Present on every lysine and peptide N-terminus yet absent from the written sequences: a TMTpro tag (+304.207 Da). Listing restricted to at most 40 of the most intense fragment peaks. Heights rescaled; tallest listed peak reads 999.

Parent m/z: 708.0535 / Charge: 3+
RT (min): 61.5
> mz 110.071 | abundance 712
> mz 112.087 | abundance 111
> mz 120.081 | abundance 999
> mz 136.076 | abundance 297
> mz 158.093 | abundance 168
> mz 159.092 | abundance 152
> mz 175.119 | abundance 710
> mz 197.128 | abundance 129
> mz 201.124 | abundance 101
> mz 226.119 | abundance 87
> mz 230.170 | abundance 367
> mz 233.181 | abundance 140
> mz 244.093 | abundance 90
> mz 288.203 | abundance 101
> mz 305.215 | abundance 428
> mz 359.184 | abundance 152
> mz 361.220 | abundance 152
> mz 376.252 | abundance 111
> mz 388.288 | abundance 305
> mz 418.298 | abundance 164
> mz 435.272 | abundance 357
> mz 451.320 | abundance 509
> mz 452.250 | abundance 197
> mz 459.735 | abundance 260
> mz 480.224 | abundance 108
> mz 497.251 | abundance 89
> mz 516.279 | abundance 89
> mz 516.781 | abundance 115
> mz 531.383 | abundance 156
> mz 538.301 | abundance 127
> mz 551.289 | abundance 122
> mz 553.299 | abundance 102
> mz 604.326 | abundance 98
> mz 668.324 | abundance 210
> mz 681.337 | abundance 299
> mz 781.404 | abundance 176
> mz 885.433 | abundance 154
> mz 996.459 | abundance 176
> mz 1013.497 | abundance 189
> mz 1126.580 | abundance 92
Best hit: AKFEELN[+0.9840]MDLFR [low]; AKFEELNMDLFR as its M+1 isotope [very low]
Neutral mass: 2121.139 Da
Annotated peaks under the best match: 175.119 y1 +R; 435.272 y3 +LF; 681.337 y5 +MD; 376.252 b1 +A; 158.093 y1-NH3; 112.087 imm. R-NH3; 120.081 imm. F; 305.215 cleaved tag

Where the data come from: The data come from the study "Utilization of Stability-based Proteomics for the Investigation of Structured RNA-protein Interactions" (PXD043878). The sample is from Homo sapiens. Conditions of this sample: strain: LNCaP; material: nuclear lysate. The peptides result from digestion with trypsin. Run on Orbitrap Exploris 480, fragmented with HCD.